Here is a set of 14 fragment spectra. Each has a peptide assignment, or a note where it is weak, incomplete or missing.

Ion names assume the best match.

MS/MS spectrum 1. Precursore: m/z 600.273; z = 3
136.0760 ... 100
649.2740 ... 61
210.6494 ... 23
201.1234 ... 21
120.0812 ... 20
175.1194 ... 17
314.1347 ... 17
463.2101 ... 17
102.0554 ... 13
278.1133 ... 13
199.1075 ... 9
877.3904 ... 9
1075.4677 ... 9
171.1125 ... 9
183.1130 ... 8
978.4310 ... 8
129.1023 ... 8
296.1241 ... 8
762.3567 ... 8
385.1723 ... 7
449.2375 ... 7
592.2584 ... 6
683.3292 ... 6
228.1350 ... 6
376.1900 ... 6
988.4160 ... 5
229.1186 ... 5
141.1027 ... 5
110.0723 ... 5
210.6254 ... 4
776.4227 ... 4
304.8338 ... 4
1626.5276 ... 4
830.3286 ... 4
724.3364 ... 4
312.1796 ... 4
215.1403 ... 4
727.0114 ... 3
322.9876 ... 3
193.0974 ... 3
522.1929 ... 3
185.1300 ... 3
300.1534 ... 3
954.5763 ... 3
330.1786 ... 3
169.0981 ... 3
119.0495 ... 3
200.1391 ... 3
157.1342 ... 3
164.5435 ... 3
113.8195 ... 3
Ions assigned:
175.1194,y(1)
463.2101,y(3)
592.2584,y(4)
649.2740,y(5)
762.3567,y(6)
877.3904,y(7)
978.4310,y(8)
1075.4677,y(9)
278.1133,b(3)
724.3364,b(7)
522.1929,b(5)-H2O
141.1027,int. AP-CO
157.1342,int. LA-CO
169.0981,int. AP
171.1125,int. LG
185.1300,int. LA
199.1075,int. PT
201.1234,int. DL-CO
229.1186,int. DL
296.1241,int. PTD-H2O
300.1534,int. DLA
314.1347,int. PTD
376.1900,int. FDL
385.1723,int. APTD
102.0554,imm E
120.0812,imm F
136.0760,imm Y
Likeliest peptide: GGYFDLAPTDLGENC[+71.0371]R, probable, 90%
Protein's organism: Bacillus subtilis

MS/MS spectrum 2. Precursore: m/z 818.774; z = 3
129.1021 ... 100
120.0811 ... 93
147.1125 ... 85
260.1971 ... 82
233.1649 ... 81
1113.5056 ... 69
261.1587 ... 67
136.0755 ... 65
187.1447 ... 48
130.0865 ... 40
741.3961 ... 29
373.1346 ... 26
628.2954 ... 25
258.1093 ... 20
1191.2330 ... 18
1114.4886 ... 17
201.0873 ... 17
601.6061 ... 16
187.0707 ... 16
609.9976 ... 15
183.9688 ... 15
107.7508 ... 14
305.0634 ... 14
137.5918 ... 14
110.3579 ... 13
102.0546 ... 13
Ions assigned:
147.1125,y(1)
260.1971,y(2)
628.2954,b(5)
741.3961,b(6)
1113.5056,b(10)
129.1021,y(1)-H2O
130.0865,y(1)-NH3
258.1093,int. GEA
373.1346,int. GEAD
102.0546,imm E
Likeliest peptide: NREEVLGEADVVLDIKEVADIK, possible, 60%

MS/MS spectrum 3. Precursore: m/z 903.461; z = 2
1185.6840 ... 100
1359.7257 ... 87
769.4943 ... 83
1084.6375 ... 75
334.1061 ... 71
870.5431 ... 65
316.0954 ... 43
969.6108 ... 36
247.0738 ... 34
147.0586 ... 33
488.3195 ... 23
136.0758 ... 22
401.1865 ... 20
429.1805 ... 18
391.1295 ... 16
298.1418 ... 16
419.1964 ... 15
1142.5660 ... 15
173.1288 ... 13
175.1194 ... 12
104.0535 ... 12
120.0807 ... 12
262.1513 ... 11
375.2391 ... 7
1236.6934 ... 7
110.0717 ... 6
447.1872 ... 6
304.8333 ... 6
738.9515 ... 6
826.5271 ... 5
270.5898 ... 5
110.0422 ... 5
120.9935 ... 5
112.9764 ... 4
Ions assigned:
175.1194,y(1)
262.1513,y(2)
375.2391,y(3)
488.3195,y(4)
769.4943,y(7)
870.5431,y(8)
969.6108,y(9)
1084.6375,y(10)
1185.6840,y(11)
1359.7257,y(12)
247.0738,b(2)
334.1061,b(3)
447.1872,b(4)
316.0954,b(3)-H2O
429.1805,b(4)-H2O
419.1964,a(4)
391.1295,int. C[+71.0371]TD
104.0535,imm M
Likeliest peptide: MDSLC[+71.0371]TDVTPAIILSR, probable, 90%
Protein's organism: Bacillus subtilis

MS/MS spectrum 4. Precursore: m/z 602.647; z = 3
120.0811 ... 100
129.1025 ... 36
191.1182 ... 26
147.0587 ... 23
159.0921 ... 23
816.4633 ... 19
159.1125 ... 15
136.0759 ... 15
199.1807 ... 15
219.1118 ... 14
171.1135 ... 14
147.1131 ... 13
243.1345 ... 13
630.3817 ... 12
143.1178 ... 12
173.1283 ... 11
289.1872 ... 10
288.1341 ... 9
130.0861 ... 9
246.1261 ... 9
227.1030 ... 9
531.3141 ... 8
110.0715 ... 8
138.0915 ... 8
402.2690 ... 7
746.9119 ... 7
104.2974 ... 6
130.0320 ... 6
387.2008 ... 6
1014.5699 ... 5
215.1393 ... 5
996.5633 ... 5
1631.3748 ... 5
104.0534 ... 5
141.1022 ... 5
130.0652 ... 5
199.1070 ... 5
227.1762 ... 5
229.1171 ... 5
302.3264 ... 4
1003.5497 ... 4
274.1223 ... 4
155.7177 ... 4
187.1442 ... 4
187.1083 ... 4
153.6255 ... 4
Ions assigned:
147.1131,y(1)
289.1872,y(3)
402.2690,y(4)
531.3141,y(5)
630.3817,y(6)
816.4633,y(7)
1014.5699,y(9)
219.1118,b(2)
129.1025,y(1)-H2O
130.0861,y(1)-NH3
288.1341,b(3)-H2O
387.2008,b(4)-H2O
191.1182,a(2)
159.1125,int. SV-CO
171.1135,int. PT-CO
187.1083,int. SV
199.1070,int. PT
215.1393,int. EL-CO
229.1171,int. VE
243.1345,int. EL
246.1261,int. VC[+71.0371]-CO
274.1223,int. VC[+71.0371]
120.0811,imm F
159.0921,imm W
Likeliest peptide: FASVC[+71.0371]VNPTWVELAAK, probable, 90%
Protein's organism: Bacillus subtilis

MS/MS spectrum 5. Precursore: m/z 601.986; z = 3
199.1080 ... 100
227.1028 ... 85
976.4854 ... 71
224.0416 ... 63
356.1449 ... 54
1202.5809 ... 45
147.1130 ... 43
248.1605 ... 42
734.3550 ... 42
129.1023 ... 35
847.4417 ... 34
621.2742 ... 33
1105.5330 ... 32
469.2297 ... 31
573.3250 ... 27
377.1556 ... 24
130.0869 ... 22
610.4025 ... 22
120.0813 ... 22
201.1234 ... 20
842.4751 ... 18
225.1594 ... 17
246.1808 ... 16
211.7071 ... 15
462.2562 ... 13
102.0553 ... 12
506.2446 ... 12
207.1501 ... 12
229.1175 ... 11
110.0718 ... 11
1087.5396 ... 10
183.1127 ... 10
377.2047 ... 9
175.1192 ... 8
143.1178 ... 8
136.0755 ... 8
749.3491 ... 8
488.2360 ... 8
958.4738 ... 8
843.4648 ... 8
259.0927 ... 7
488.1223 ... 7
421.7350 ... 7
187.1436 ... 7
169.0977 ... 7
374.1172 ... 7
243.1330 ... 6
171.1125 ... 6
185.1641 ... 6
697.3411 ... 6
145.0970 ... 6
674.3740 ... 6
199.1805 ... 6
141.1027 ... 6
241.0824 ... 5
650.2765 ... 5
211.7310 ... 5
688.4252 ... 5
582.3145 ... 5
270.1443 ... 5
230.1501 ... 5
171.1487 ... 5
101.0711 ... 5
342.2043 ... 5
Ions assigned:
147.1130,y(1)
227.1028,b(2)
356.1449,b(3)
469.2297,b(4)
582.3145,b(5)
697.3411,b(6)
129.1023,y(1)-H2O
130.0869,y(1)-NH3
201.1234,y(2)-NH3
102.0553,a(1)
199.1080,a(2)
342.2043,int. IID
Likeliest peptide: EPEIIDVATLLTSM[Oxidation]GAK, probable, 85%
Elemental formula: C78H134N18O28S
Protein's organism: Bacillus subtilis

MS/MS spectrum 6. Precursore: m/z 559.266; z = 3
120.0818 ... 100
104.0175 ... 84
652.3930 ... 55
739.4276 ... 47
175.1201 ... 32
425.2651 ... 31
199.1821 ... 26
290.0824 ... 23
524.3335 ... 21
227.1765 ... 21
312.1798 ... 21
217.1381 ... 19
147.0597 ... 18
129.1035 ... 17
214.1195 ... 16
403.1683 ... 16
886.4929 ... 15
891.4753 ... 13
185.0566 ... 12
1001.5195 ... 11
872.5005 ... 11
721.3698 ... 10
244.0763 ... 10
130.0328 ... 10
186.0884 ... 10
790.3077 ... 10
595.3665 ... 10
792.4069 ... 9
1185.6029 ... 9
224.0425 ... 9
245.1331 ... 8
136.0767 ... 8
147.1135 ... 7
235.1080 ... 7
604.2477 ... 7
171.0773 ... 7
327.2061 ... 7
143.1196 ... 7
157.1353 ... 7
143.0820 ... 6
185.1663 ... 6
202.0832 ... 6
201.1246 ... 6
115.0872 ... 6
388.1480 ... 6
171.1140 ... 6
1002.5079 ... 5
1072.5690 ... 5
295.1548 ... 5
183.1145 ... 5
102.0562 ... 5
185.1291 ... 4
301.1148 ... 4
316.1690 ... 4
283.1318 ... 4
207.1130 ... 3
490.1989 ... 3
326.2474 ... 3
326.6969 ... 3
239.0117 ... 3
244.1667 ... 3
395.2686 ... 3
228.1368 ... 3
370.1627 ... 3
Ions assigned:
175.1201,y(1)
312.1798,y(2)
425.2651,y(3)
524.3335,y(4)
595.3665,y(5)
652.3930,y(6)
326.6969,y(6)++
739.4276,y(7)
886.4929,y(8)
1001.5195,y(9)
1072.5690,y(10)
290.0824,b(2)
403.1683,b(3)
490.1989,b(4)
604.2477,b(5)
790.3077,b(7)
295.1548,y(2)-NH3
147.0597,a(1)
143.1196,int. AV-CO
171.1140,int. AV
183.1145,int. LS-H2O
186.0884,int. NA
201.1246,int. LS
202.0832,int. SN
207.1130,int. FS-CO
228.1368,int. GAV
235.1080,int. FS
301.1148,int. NAD
388.1480,int. SNAD
120.0818,imm F
Likeliest peptide: C[+71.0371]DLSNADFSGAVIHR, probable, 90%
Protein's organism: Bacillus subtilis

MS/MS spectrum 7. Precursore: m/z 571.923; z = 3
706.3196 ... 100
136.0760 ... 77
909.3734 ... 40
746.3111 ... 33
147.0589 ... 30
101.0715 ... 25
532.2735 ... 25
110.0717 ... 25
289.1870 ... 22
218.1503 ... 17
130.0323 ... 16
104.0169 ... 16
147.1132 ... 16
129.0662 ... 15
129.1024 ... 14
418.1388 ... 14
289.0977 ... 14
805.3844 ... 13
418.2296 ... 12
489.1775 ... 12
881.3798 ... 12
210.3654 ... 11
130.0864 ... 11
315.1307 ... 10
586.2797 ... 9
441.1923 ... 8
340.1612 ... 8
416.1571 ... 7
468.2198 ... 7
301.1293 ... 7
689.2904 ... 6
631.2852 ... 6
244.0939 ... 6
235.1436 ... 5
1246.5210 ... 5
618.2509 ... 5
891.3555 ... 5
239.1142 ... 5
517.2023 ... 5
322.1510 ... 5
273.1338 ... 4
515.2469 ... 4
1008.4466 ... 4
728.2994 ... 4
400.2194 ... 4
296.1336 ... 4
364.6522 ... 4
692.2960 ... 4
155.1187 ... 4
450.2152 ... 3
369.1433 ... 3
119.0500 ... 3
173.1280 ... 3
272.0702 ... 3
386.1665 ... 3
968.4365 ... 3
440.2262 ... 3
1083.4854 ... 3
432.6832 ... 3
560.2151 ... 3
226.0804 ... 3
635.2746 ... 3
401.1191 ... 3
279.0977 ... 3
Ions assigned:
147.1132,y(1)
218.1503,y(2)
289.1870,y(3)
418.2296,y(4)
532.2735,y(5)
706.3196,y(6)
805.3844,y(7)
1083.4854,y(9)
129.0662,b(2)
468.2198,b(5)
631.2852,b(6)
746.3111,b(7)
909.3734,b(8)
1008.4466,b(9)
129.1024,y(1)-H2O
130.0864,y(1)-NH3
400.2194,y(4)-H2O
515.2469,y(5)-NH3
689.2904,y(6)-NH3
450.2152,b(5)-H2O
728.2994,b(7)-H2O
364.6522,b(7)-H2O++
891.3555,b(8)-H2O
101.0715,a(2)
440.2262,a(5)
881.3798,a(8)
226.0804,int. NE-H2O
239.1142,int. TH
244.0939,int. NE
273.1338,int. HY-CO
279.0977,int. YD
289.0977,int. C[+71.0371]N
301.1293,int. HY
315.1307,int. NEA
322.1510,int. TTH-H2O
340.1612,int. TTH
386.1665,int. NEAA
416.1571,int. HYD
418.1388,int. C[+71.0371]NE
489.1775,int. C[+71.0371]NEA
517.2023,int. THYD
110.0717,imm H
136.0760,imm Y
Likeliest peptide: GATTHYDYVC[+71.0371]NEAAK, probable, 90%
Protein's organism: Bacillus subtilis

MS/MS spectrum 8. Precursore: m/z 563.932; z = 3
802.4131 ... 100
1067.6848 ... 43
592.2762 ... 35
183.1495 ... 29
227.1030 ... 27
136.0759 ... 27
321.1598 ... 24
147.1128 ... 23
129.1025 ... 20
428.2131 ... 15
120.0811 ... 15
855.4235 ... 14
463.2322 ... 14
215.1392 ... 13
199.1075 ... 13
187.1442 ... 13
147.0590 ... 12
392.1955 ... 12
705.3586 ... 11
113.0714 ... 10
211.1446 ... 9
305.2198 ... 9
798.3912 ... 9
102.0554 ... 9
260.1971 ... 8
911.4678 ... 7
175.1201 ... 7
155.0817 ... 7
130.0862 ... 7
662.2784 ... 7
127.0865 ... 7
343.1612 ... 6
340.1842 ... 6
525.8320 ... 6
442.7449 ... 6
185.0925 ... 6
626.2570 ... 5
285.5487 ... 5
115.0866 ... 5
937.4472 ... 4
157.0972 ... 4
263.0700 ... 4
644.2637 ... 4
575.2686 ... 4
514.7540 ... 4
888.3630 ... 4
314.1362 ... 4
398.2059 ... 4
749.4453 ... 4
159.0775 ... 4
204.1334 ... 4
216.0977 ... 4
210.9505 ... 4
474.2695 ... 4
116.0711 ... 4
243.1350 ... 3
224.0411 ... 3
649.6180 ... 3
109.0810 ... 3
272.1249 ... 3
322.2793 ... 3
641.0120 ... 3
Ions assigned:
147.1128,y(1)
321.1598,y(2)
392.1955,y(3)
463.2322,y(4)
592.2762,y(5)
705.3586,y(6)
802.4131,y(7)
514.7540,y(9)++
343.1612,b(4)
662.2784,b(7)
888.3630,b(9)
129.1025,y(1)-H2O
130.0862,y(1)-NH3
644.2637,b(7)-H2O
272.1249,int. GVD
314.1362,int. SPE
340.1842,int. EPI
102.0554,imm E
Likeliest peptide: AGVDMTSPEPIEAAC[+71.0371]K, probable, 90%
Protein's organism: Bacillus subtilis

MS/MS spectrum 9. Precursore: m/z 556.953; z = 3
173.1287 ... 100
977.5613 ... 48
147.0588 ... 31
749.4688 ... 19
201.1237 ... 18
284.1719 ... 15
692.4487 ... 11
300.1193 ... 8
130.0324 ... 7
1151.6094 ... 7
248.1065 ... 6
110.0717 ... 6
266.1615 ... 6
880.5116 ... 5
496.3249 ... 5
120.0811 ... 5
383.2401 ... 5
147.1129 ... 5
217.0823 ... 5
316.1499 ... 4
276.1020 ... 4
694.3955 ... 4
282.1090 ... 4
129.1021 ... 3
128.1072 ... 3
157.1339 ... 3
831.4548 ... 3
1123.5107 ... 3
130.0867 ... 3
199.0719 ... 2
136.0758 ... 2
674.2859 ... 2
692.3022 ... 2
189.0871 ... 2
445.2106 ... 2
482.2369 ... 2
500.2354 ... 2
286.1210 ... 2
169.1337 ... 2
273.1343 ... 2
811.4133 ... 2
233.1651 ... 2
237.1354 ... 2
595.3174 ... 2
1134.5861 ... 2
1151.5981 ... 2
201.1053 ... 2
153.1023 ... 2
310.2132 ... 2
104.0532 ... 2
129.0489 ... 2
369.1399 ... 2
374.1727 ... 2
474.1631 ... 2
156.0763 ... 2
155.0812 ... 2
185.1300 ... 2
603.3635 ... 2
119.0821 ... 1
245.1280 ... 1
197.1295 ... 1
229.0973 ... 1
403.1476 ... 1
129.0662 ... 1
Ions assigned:
147.1129,y(1)
284.1719,y(2)
383.2401,y(3)
496.3249,y(4)
692.4487,y(6)
749.4688,y(7)
880.5116,y(8)
977.5613,y(9)
1151.6094,y(10)
201.1237,b(2)
316.1499,b(3)
129.1021,y(1)-H2O
130.0867,y(1)-NH3
266.1615,y(2)-H2O
1134.5861,y(10)-NH3
500.2354,b(5)-H2O
674.2859,b(6)-H2O
173.1287,a(2)
155.0812,int. GP
169.1337,int. PV-CO
189.0871,int. DT-CO
197.1295,int. PV
199.0719,int. DT-H2O
217.0823,int. DT
237.1354,int. VH
248.1065,int. TC[+71.0371]-CO
276.1020,int. TC[+71.0371]
286.1210,int. PMG
310.2132,int. PVL
403.1476,int. C[+71.0371]PM
104.0532,imm M
110.0717,imm H
Likeliest peptide: SLDTTC[+71.0371]PMGPVLVHK, probable, 90%
Protein's organism: Bacillus subtilis

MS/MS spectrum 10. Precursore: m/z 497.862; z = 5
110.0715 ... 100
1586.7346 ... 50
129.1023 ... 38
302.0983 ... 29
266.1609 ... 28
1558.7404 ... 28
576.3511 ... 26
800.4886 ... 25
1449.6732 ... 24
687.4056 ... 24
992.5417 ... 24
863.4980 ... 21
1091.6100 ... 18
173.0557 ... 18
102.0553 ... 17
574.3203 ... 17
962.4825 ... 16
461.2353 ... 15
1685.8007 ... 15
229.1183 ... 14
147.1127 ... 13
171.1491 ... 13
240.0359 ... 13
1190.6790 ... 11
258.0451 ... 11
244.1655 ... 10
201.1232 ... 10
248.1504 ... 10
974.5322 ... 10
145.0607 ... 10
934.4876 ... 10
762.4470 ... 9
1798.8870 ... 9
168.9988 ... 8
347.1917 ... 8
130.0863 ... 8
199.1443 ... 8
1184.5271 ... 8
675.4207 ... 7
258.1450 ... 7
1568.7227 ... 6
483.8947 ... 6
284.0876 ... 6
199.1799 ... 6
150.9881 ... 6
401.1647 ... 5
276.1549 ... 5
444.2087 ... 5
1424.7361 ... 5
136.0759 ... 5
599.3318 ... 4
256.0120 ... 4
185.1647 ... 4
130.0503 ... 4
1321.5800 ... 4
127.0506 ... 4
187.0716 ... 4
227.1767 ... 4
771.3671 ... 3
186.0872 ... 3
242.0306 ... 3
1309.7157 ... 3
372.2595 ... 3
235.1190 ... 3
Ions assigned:
147.1127,y(1)
276.1549,y(2)
347.1917,y(3)
461.2353,y(4)
574.3203,y(5)
687.4056,y(6)
800.4886,y(7)
1309.7157,y(12)
1424.7361,y(13)
266.1609,b(2)
962.4825,b(8)
1449.6732,b(13)
483.8947,b(13)+++
1586.7346,b(14)
1685.8007,b(15)
1798.8870,b(16)
129.1023,y(1)-H2O
130.0863,y(1)-NH3
258.1450,y(2)-H2O
444.2087,y(4)-NH3
248.1504,b(2)-H2O
1568.7227,b(14)-H2O
934.4876,a(8)
1558.7404,a(14)
145.0607,int. GD-CO
173.0557,int. GD
186.0872,int. NA
199.1799,int. II-CO
227.1767,int. II
235.1190,int. PH
102.0553,imm E
110.0715,imm H
136.0759,imm Y
Likeliest peptide: HKPTYTPHVDTGDHVIIINAEK, confident, 99%
Elemental formula: C111H173N31O34
Protein's organism: Bacillus subtilis

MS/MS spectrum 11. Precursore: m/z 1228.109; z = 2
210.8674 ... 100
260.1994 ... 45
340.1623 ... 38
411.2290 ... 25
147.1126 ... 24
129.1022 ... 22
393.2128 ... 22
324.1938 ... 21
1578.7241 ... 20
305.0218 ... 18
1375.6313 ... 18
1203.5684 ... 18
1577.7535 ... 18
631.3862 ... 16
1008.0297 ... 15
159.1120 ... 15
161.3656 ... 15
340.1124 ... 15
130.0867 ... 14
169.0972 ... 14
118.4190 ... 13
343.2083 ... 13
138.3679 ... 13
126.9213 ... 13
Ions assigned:
147.1126,y(1)
260.1994,y(2)
631.3862,y(5)
1203.5684,y(10)
1577.7535,y(14)
324.1938,b(3)
411.2290,b(4)
129.1022,y(1)-H2O
130.0867,y(1)-NH3
393.2128,b(4)-H2O
340.1623,int. PAGN
Likeliest peptide: [Gln->pyro-Glu]-QLVSPAGNQGFGLNAEEENKEIK, probable, 90%
Elemental formula: C106H167N29O38
Protein's organism: Bacillus subtilis

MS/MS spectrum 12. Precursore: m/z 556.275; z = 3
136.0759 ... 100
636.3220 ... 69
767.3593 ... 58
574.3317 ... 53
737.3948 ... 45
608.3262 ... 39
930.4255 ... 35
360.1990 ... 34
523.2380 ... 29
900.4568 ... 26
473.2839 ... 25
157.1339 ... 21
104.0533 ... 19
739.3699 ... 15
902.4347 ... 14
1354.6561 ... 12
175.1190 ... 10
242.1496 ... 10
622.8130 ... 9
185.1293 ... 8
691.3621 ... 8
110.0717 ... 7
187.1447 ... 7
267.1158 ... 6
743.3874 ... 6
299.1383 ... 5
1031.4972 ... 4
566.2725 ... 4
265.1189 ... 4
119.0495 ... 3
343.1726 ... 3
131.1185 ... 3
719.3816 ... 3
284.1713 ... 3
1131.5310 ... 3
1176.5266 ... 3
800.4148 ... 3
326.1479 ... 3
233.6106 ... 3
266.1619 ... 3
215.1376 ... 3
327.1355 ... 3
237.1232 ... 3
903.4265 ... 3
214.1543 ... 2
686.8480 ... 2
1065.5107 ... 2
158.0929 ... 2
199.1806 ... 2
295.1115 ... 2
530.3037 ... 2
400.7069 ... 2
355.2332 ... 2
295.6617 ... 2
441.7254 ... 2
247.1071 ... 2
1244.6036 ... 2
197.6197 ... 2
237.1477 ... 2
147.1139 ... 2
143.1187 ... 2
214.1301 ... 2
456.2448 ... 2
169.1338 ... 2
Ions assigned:
175.1190,y(1)
360.1990,y(3)
473.2839,y(4)
237.1477,y(4)++
574.3317,y(5)
737.3948,y(6)
900.4568,y(7)
1031.4972,y(8)
214.1301,b(2)
233.6106,b(4)++
523.2380,b(5)
636.3220,b(6)
767.3593,b(7)
930.4255,b(8)
158.0929,y(1)-NH3
343.1726,y(3)-NH3
719.3816,y(6)-H2O
441.7254,y(7)-H2O++
1176.5266,b(10)-H2O
608.3262,a(6)
739.3699,a(7)
902.4347,a(8)
187.1447,int. TI-CO
215.1376,int. TI
237.1232,int. YT-CO
247.1071,int. YT-H2O
265.1189,int. YT
267.1158,int. MY-CO
295.1115,int. MY
299.1383,int. YY-CO
327.1355,int. YY
104.0533,imm M
110.0717,imm H
136.0759,imm Y
Likeliest peptide: GRHDGLMYYTIGQR, confident, 99%
Elemental formula: C72H111N23O21S
Protein's organism: Bacillus subtilis

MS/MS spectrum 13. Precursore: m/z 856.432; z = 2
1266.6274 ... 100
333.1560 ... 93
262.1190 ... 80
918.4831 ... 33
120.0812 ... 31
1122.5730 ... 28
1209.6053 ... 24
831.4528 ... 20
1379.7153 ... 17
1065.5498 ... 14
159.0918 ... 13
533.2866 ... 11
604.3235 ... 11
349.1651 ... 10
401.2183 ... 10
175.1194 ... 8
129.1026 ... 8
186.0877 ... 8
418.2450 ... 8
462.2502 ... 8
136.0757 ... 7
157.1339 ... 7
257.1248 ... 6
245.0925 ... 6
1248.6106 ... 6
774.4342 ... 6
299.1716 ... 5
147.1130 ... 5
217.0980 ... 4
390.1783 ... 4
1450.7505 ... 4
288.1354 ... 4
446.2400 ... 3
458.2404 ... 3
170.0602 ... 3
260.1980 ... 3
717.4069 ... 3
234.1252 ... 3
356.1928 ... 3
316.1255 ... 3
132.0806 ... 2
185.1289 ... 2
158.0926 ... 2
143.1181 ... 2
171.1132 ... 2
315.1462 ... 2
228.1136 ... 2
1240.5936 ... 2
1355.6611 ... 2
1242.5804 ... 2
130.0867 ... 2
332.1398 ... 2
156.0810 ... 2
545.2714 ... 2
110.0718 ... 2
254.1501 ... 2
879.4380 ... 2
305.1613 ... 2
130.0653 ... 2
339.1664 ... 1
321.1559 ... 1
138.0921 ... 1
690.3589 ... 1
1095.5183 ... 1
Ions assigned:
175.1194,y(1)
349.1651,y(2)
462.2502,y(3)
533.2866,y(4)
604.3235,y(5)
717.4069,y(6)
774.4342,y(7)
831.4528,y(8)
918.4831,y(9)
1065.5498,y(10)
1122.5730,y(11)
1209.6053,y(12)
1266.6274,y(13)
1379.7153,y(14)
690.3589,y(14)++
1450.7505,y(15)
262.1190,b(2)
333.1560,b(3)
446.2400,b(4)
158.0926,y(1)-NH3
332.1398,y(2)-NH3
1248.6106,y(13)-H2O
245.0925,b(2)-NH3
315.1462,b(3)-H2O
316.1255,b(3)-NH3
234.1252,a(2)
305.1613,a(3)
418.2450,a(4)
143.1181,int. IG-CO
157.1339,int. AI-CO
171.1132,int. IG
185.1289,int. AI
186.0877,int. NA
288.1354,int. LC[+71.0371]
299.1716,int. NAI
356.1928,int. NAIG
120.0812,imm F
Likeliest peptide: FNAIGSGFSGGLAALC[+71.0371]R, probable, 90%
Protein's organism: Bacillus subtilis

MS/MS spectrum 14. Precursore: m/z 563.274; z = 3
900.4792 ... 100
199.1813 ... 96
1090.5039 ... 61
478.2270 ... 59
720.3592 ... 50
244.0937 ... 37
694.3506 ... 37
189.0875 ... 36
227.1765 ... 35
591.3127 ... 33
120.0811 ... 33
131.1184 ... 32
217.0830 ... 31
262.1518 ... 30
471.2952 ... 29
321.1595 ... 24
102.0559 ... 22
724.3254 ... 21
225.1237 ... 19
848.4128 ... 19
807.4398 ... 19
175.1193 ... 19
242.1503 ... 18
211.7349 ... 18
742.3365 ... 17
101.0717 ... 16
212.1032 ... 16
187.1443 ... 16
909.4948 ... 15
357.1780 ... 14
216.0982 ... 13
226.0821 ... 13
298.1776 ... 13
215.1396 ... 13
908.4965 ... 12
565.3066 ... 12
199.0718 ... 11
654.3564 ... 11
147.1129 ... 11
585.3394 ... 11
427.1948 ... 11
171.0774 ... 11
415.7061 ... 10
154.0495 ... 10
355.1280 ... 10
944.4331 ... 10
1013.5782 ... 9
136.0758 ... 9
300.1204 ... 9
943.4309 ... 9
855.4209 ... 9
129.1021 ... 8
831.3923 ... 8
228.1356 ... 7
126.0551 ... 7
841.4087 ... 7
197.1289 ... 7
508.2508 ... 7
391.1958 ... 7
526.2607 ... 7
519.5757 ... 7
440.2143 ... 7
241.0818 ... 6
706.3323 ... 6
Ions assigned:
147.1129,y(1)
321.1595,y(2)
943.4309,y(7)
1090.5039,y(8)
242.1503,b(2)
129.1021,y(1)-H2O
225.1237,b(2)-NH3
101.0717,imm Q
102.0559,imm E
120.0811,imm F
944.4331,y(7) 13C
Likeliest peptide: IQNEIFENEHIC[+71.0371]K, probable, 90%
Protein's organism: Bacillus subtilis

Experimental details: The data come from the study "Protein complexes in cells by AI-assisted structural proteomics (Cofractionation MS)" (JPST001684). The sample was sourced from Bacillus subtilis subsp. subtilis str. 168. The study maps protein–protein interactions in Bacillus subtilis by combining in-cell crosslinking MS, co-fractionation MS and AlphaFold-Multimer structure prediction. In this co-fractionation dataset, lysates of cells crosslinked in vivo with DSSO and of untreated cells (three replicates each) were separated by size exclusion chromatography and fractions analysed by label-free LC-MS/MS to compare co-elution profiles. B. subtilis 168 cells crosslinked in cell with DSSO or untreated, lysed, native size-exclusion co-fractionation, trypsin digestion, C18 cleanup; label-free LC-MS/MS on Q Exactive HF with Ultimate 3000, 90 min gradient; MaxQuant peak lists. Enzyme: trypsin.